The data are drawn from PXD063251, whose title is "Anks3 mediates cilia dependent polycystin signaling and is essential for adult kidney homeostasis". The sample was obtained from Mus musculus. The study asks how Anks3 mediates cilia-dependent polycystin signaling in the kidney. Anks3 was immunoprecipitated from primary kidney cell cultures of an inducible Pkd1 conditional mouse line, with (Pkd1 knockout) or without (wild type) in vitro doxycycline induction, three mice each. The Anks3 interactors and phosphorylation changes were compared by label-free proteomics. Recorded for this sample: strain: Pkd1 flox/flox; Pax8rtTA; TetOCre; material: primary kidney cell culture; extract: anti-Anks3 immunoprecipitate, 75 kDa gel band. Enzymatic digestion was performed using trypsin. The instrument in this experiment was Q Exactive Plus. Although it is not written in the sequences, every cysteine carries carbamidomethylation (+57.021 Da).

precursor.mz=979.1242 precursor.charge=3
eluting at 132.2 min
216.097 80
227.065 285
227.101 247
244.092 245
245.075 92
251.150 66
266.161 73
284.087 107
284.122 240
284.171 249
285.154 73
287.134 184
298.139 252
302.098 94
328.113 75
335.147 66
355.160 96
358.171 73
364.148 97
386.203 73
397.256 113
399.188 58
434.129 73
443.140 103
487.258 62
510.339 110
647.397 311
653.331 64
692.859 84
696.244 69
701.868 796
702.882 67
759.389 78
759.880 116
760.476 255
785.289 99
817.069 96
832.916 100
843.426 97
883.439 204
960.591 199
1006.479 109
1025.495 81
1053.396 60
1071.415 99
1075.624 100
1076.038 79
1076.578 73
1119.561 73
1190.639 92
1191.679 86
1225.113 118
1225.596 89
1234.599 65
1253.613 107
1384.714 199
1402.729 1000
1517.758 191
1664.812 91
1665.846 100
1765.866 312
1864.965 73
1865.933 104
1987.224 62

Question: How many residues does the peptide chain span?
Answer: A total of 27 residues.

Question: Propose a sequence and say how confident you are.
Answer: {"EDGEGPEATNAVTFDPDDDSIIHLLHK": "firm"}

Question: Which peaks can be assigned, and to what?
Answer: y12 (1402.73); y12 2+ (701.87); y15 (1765.87); y5 (647.40); b2-H2O (227.07); y6 (760.48); internal PEA (298.14); y2 (284.17); internal PE (227.10); internal GEG (244.09); internal EGP (284.12); y15 2+ (883.44); y12-H2O (1384.71); y8 (960.59); y13 (1517.76); internal ATN (287.13); y3 (397.26); y4 (510.34); b3-H2O (284.09); internal DPDD (443.14); y14 2+ (832.92); y9 (1075.62); b8 (785.29); b11 (1071.42); internal TFD (364.15); internal GPEA (355.16); b3 (302.10); b2 (245.08); y10 (1190.64); y14 (1664.81); y12-H2O 2+ (692.86); y18 2+ (1025.50); internal TN (216.10); y19 2+ (1076.04); y13 2+ (759.39); internal DPD (328.11); y2-H2O (266.16); internal NAV (285.15); internal ATNA (358.17); internal TNAV (386.20); y16 (1864.97); b7-H2O (696.24); internal IH (251.15); y11 2+ (653.33); b11-H2O (1053.40); internal PEAT (399.19)

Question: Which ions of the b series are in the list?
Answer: b2, b3, b8 and b11.